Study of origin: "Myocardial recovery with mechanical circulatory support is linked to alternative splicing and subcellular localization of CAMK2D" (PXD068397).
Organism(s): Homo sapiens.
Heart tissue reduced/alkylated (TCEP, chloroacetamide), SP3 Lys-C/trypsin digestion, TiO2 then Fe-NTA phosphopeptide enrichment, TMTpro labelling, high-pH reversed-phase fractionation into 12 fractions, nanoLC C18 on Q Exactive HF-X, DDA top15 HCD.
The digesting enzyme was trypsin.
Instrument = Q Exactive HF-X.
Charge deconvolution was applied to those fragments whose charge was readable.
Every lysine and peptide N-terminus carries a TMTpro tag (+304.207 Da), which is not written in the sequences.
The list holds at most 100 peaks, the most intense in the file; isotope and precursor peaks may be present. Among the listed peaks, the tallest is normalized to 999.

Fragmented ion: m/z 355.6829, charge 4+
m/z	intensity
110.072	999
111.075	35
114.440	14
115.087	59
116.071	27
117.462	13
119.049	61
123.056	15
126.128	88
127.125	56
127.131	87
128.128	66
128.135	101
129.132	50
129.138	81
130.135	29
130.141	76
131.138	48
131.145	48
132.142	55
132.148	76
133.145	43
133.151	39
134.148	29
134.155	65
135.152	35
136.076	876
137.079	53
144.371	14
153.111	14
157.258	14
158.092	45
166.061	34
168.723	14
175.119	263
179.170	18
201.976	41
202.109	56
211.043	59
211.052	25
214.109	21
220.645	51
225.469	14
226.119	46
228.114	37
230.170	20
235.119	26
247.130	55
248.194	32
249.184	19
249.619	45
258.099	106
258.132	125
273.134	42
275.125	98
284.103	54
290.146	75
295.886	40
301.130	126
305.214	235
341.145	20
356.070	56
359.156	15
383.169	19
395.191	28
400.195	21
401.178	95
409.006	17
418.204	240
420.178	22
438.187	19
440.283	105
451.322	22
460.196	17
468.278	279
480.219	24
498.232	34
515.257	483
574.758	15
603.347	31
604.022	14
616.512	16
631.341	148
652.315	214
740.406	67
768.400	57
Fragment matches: 175.12 [y(1)] | 290.15 [y(2)] | 418.20 [y(3)] | 515.26 [y(4)] | 258.13 [y(4)(2+)] | 652.32 [y(5)] | 395.19 [y(6)(2+)] | 468.28 [b(1)] | 631.34 [b(2)] | 768.40 [b(3)] | 158.09 [y(1)-NH3] | 400.20 [y(3)-H2O] | 401.18 [y(3)-NH3] | 498.23 [y(4)-NH3] | 249.62 [y(4)-NH3(2+)] | 440.28 [a(1)] | 603.35 [a(2)] | 740.41 [a(3)] | 226.12 [int. PQ] | 235.12 [int. HP] | 247.13 [int. HH-CO] | 273.13 [int. YH-CO] | 275.13 [int. HH] | 301.13 [int. YH] | 341.15 [int. PQD] | 438.19 [int. YHH] | 110.07 [Imm-H] | 136.08 [Imm-Y] | 305.21 [tag ion] | 126.13 [reporter] | 127.13 [reporter] | 127.13 [reporter] | 128.13 [reporter] | 128.14 [reporter] | 129.13 [reporter] | 129.14 [reporter] | 130.14 [reporter] | 130.14 [reporter] | 131.14 [reporter] | 131.15 [reporter] | 132.14 [reporter] | 132.15 [reporter] | 133.15 [reporter] | 133.15 [reporter] | 134.15 [reporter] | 134.16 [reporter] | 135.15 [reporter] | 111.08 [Imm-H M+1] | 137.08 [Imm-Y M+1]
Peptide matches:
#1 YYHHPQDR (0.99)
Theoretical neutral mass: 1418.7016 Da
Bond coverage: 7 of 7
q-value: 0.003
Specificity: one end was not made by the enzyme
Residues the ladder does not order: none